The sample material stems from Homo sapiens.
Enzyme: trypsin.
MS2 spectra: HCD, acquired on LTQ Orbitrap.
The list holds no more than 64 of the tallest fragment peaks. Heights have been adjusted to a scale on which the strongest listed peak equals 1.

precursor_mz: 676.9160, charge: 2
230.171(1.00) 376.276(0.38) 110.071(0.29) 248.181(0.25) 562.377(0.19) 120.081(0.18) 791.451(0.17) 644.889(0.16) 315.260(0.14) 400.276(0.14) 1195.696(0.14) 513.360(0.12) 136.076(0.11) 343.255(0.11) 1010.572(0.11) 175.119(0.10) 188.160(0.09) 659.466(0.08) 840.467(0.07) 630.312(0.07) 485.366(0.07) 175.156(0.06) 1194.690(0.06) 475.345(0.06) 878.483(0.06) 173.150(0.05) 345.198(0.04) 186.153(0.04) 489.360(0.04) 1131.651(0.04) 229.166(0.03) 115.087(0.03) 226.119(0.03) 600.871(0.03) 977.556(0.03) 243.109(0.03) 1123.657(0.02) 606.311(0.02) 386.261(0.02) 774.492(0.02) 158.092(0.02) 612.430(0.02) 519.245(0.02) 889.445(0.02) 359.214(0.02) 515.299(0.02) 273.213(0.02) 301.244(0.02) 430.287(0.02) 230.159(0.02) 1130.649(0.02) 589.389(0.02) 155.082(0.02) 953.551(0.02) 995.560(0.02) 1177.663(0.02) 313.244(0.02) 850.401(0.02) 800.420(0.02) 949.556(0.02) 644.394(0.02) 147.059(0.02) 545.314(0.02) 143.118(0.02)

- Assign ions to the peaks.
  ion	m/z
whole tag	230.171
y1	376.276
y3	562.377
b5	791.451
a1	315.260
b2	400.276
b3	513.360
imm. Y	136.076
b1	343.255
y7	1010.572
y5	840.467
a3	485.366
y2	475.345
b6	878.483
b7	977.556
y6	953.551
a7	949.556

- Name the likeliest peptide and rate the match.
  (+229.16)-IGLYDSVK(+229.16) (high, 99%)

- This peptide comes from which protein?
  Dicarboxylate carrier SLC25A8 (UCP2, P55851), residues 97 to 104 (not unique: other genes encoding it, 1).

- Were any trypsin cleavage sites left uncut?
  No site was missed.

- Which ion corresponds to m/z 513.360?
  m/z 513.360 = b3; the first 3 residues (IGL), charge 1+.

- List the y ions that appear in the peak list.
  y1, y2, y3, y5, y6 and y7.